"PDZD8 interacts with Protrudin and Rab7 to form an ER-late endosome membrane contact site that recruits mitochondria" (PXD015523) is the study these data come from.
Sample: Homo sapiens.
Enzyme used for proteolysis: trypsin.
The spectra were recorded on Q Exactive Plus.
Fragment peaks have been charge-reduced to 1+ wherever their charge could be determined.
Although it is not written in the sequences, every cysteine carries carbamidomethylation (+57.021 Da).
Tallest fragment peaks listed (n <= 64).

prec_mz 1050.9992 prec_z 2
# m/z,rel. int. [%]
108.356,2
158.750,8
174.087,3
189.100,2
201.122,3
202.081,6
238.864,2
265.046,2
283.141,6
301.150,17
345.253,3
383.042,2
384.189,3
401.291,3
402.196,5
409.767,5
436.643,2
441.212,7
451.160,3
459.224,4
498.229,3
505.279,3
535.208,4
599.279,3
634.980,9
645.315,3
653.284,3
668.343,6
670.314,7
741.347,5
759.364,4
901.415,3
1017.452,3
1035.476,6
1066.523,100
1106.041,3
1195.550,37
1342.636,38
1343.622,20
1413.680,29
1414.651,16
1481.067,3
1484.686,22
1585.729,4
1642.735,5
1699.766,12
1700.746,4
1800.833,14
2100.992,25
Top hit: NSVTGGTAAFEPSVDYCVVK
Confidence: firm
Chemical formula: C91H141N23O32S | Calculated mass: 2099.9834 Da | Precursor mass error: +0.2 ppm | Protein: Multifunctional protein CAD (CAD, P27708) | Location: 720-739 | Organism: Homo sapiens | Neutral mass: 2099.984 Da
Peak assignments:
a2: 174.087
internal VT: 201.122
b2: 202.081
b3-H2O: 283.141
b3: 301.150
y3: 345.253
b4-H2O: 384.189
b4: 402.196
b5-H2O: 441.212
b5: 459.224
b6-H2O: 498.229
y4: 505.279
b7-H2O: 599.279
y5: 668.343
b8-H2O: 670.314
b9-H2O: 741.347
b9: 759.364
b11-H2O: 1017.452
b11: 1035.476
y9: 1066.523
y10: 1195.550
y11: 1342.636
y12: 1413.680
y13: 1484.686
y14: 1585.729
y16: 1699.766
y17: 1800.833
precursor: 2100.992